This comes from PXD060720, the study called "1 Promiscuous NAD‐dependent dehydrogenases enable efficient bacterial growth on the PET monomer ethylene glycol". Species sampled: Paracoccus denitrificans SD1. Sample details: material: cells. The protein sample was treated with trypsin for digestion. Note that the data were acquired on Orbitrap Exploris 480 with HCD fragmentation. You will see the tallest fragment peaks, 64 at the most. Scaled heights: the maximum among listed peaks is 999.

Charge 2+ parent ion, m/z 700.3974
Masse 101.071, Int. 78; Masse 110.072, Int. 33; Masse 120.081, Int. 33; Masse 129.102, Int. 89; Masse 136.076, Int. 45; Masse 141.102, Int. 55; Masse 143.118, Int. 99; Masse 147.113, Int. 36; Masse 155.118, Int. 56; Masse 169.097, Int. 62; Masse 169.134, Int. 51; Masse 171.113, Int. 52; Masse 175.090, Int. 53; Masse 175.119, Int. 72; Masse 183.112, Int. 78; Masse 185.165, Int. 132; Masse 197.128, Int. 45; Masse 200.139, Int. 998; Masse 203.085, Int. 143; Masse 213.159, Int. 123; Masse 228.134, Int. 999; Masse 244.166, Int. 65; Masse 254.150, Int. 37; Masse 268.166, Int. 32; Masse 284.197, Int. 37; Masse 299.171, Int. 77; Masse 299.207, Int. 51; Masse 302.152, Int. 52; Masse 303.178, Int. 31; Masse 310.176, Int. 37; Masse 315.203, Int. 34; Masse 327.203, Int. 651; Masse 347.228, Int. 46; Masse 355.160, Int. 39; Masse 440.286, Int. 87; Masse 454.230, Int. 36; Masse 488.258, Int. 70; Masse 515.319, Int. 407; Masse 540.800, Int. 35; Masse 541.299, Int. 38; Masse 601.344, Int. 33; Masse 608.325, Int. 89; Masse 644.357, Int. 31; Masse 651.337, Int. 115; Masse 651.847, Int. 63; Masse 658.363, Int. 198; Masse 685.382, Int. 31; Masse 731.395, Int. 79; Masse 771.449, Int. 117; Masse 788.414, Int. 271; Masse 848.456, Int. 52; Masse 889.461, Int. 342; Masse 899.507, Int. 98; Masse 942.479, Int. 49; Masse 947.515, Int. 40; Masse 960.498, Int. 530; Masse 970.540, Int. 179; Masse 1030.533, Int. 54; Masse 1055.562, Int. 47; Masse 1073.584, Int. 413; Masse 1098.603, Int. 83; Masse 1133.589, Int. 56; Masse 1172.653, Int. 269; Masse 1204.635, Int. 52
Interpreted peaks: 147.113 = y1 +K, 347.228 = y3 +SL, 515.319 = y5 +PA, 644.357 = y6 +E, 731.395 = y7 +S, 788.414 = y8 +G, 889.461 = y9 +T, 960.498 = y10 +A, 1073.584 = y11 +I, 1172.653 = y12 +V, 228.134 = b2 +NI, 327.203 = b3 +V, 440.286 = b4 +I, 129.102 = y1-H2O, 310.176 = b3-NH3, 200.139 = a2, 299.207 = a3, 141.102 = int. PA-CO, 169.097 = int. PA, 185.165 = int. IV-CO, 213.159 = int. IV, 284.197 = int. VIA
Peptide: NIVIATGSEPASLK [90%]
Mods: none
Calculated monoisotopic mass: 1398.7718 Da
Share of listed intensity explained: 68%
Taxon: Paracoccus denitrificans
Residues whose order the peaks leave open: N1-I2, P10-A11, S12-L13
Likely co-fragmented peptide: VPAGEVYAAVEAPK, 2+, precursor 700.87. Ions: 197.128 = b2, 244.166 = y2, 268.166 = b3, 315.203 = y3, 454.230 = b5, 848.456 = y8, 947.515 = y9, 1133.589 = y11